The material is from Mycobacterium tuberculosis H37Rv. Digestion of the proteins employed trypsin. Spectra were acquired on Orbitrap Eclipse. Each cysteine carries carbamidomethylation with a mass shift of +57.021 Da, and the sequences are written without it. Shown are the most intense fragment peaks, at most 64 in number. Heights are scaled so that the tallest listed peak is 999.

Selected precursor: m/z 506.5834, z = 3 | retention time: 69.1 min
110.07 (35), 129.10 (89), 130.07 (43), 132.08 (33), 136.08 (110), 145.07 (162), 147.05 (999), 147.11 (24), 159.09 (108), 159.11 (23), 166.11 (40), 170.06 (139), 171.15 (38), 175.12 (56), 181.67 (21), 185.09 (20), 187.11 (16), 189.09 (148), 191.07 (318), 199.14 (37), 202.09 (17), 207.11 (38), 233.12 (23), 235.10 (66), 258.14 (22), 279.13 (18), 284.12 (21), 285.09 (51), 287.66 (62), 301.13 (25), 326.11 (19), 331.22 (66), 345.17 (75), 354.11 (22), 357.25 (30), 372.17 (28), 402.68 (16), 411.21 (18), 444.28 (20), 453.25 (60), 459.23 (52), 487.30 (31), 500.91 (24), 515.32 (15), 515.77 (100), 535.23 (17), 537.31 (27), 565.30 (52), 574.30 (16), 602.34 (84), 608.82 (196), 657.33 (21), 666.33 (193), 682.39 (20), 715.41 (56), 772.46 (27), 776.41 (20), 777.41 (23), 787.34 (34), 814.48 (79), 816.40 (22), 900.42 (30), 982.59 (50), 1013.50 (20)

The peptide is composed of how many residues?
Length: 12 residues.

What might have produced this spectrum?
WDSVLLDDQDRR [99%]

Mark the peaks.
ion	m/z
y10 2+	608.82
y11 2+	666.33
W immonium	159.09
y8 2+	515.77
y5 2+	345.17
y2	331.22
y4 2+	287.66
y1	175.12
y7 2+	459.23
y9 2+	565.30
y2 2+	166.11
y6-NH3	787.34
y7-NH3	900.42
precursor-NH3 3+	500.91
y11-H2O 2+	657.33
y8-NH3	1013.50
y6 2+	402.68
y4	574.30
Probably mixed in: YAYHPLAVSASPIK, charge 3, m/z 506.28; its peaks: y1 147.11, y3 357.25, y4 444.28, y5 515.32, b4 535.23, y8 772.46, b7 816.40, y10 982.59